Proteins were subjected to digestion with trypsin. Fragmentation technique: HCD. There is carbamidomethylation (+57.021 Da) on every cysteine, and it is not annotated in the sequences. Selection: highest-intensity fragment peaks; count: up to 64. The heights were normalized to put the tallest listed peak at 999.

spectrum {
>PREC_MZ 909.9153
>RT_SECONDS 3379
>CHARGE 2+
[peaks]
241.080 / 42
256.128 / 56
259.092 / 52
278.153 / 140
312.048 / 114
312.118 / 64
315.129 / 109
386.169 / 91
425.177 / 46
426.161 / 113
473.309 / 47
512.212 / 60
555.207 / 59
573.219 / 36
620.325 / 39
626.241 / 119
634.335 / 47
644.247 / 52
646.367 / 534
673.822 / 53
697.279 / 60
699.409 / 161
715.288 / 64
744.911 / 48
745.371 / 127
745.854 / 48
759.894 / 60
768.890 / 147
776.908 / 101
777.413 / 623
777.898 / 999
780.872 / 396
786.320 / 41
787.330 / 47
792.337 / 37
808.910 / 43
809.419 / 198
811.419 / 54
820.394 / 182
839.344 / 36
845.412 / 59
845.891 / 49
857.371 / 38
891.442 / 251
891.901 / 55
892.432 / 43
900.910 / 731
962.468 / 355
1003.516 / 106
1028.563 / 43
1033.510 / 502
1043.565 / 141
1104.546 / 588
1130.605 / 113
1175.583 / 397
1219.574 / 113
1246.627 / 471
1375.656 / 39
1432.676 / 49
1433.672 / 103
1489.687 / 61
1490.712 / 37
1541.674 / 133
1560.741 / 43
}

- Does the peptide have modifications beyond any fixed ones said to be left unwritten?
  No, nothing to report.

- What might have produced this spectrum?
  EEAGGEAAAAAAAERGEMK
Posterior probability: 99%

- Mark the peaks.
  - b2-H2O, 241.080
- b2, 259.092
- y2, 278.153
- b3-H2O, 312.118
- int EAGG, 315.129
- b5-H2O, 426.161
- b6-H2O, 555.207
- b6, 573.219
- y5, 620.325
- b7-H2O, 626.241
- b7, 644.247
- b8-H2O, 697.279
- b8, 715.288
- y16^2, 745.371
- y17^2, 780.872
- b9, 786.320
- y7, 820.394
- b10-H2O, 839.344
- y18^2, 845.412
- b10, 857.371
- y8, 891.442
- p-H2O^2, 900.910
- y9, 962.468
- y10, 1033.510
- y11, 1104.546
- y12, 1175.583
- y13, 1246.627
- y14, 1375.656
- y15, 1432.676
- y16, 1489.687
- b17, 1541.674
- y17, 1560.741

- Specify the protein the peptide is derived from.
  AT-rich interactive domain-containing protein 1A (ARID1A, O14497), residues 33 to 51.

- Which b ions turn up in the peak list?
  b2, b6, b7, b8, b9, b10 and b17.

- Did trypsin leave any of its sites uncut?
  missed=1; after R15.